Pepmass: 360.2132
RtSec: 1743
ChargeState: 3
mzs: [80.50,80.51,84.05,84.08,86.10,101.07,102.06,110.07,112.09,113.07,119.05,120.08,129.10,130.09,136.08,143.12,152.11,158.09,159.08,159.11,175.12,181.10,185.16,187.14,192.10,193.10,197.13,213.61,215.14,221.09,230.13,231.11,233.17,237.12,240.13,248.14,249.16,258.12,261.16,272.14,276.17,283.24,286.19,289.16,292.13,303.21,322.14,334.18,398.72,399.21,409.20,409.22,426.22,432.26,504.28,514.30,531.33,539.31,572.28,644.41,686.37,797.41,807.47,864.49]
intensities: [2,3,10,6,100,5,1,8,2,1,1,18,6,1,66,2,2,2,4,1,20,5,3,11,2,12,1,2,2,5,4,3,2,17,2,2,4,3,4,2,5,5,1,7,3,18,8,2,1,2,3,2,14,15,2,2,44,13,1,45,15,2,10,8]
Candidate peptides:
1. ITGYLVEKR - 50%
2. ITGYIVEKR - 50%
Neutral mass: 1077.618 Da
Peak assignments for the first candidate:
- 175.12: y(1)
- 303.21: y(2)
- 432.26: y(3)
- 531.33: y(4)
- 644.41: y(5)
- 807.47: y(6)
- 864.49: y(7)
- 215.14: b(2)
- 158.09: y(1)-NH3
- 286.19: y(2)-NH3
- 514.30: y(4)-NH3
- 197.13: b(2)-H2O
- 187.14: a(2)
- 159.08: int TG
- 193.10: int GY-CO
- 221.09: int GY
- 322.14: int TGY
- 334.18: int GYL
- 84.05: immonium E-H2O
- 84.08: immonium K-NH3
- 86.10: immonium L/I
- 102.06: immonium E
- 112.09: immonium R-NH3
- 136.08: immonium Y

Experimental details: This one is from Schistosoma mansoni. The sample: material: esophageal fragment; time: adult, 45 days after mouse infection. The proteins had been digested by trypsin.